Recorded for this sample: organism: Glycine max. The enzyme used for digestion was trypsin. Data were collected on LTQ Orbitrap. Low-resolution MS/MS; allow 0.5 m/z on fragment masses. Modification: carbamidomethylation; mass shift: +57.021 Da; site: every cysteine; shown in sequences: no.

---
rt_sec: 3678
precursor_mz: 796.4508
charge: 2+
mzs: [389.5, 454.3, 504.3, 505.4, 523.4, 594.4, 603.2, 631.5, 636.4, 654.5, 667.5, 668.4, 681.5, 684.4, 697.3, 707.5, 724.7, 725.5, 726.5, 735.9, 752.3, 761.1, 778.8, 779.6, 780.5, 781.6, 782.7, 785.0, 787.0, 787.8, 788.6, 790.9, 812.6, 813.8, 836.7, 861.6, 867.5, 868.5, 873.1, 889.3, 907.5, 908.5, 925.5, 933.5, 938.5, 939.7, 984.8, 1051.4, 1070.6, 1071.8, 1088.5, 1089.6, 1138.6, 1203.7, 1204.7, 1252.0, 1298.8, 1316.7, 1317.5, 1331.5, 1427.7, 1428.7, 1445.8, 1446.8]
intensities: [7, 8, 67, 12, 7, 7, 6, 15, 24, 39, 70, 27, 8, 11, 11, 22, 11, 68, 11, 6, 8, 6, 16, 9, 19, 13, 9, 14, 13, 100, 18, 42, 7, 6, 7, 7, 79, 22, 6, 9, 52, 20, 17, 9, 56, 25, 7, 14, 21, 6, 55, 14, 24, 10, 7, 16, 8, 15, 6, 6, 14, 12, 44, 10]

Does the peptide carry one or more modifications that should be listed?
Nope.

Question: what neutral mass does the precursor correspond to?
Evaluating 2 × (m/z − 1.00728) gives 1590.887 Da.

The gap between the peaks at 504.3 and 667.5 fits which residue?
Spacing 163.2 -> tyrosine (Y), residue mass 163.1.

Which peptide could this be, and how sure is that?
#1 AGIVISLASIYDLEK 99%

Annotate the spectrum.
504.3 -> y4, 667.5 -> y5, 780.5 -> y6, 867.5 -> y7, 938.5 -> y8, 1051.4 -> y9, 1138.6 -> y10, 761.1 -> y14++, 454.3 -> b5, 654.5 -> b7, 725.5 -> b8, 812.6 -> b9, 925.5 -> b10, 1088.5 -> b11, 1203.7 -> b12, 1316.7 -> b13, 1445.8 -> b14, 523.4 -> b6-H2O, 636.4 -> b7-H2O, 707.5 -> b8-H2O, 1070.6 -> b11-H2O, 1298.8 -> b13-H2O, 787.8 -> precursor-H2O++, 505.4 -> y4 M+1, 668.4 -> y5 M+1, 726.5 -> b8 M+1, 868.5 -> y7 M+1, 939.7 -> y8 M+1, 1071.8 -> b11-H2O M+1, 1089.6 -> b11 M+1, 1204.7 -> b12 M+1, 1317.5 -> b13 M+1

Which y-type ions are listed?
y4, y5, y6, y7, y8, y9, y10 and y14.

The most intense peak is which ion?
m/z 787.8 is precursor-H2O++: the whole peptide after loss of water.

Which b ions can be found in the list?
b5, b7, b8, b9, b10, b11, b12, b13 and b14.